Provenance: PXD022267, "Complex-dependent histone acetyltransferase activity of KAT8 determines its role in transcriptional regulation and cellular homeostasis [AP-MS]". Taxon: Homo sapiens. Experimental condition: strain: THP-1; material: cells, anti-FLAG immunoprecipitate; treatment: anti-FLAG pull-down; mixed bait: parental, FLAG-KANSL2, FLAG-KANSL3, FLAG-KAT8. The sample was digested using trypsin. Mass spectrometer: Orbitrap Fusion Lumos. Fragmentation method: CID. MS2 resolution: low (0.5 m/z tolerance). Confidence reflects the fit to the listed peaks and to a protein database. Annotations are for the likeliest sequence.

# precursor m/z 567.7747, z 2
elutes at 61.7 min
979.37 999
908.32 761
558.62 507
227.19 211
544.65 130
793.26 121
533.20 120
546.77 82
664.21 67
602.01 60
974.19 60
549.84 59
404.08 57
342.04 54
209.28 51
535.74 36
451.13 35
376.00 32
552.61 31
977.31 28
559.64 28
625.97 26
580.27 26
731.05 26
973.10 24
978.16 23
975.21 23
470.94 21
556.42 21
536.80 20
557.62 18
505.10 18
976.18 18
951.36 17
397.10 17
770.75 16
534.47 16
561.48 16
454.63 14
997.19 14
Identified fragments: [(227.19, "y4-H2O(2+) or y2"), (342.04, "y3"), (404.08, "b1"), (470.94, "y4"), (533.20, "b2"), (558.62, "prec-H2O(2+)"), (602.01, "y5"), (664.21, "b3"), (731.05, "y6"), (793.26, "b4"), (908.32, "b5"), (979.37, "b6")]
Suggested sequence: [TMTpro]-VEMEDAH [high]
Modified residues: a TMTpro tag on the N-terminus
Elemental formula: C41[13C]7H76N10[15N]2O17S
Calculated mass: 1133.5348 Da
Explained intensity: 77%
Precursor neutral mass: 1133.535 Da
Peptide ends: one end was not made by the enzyme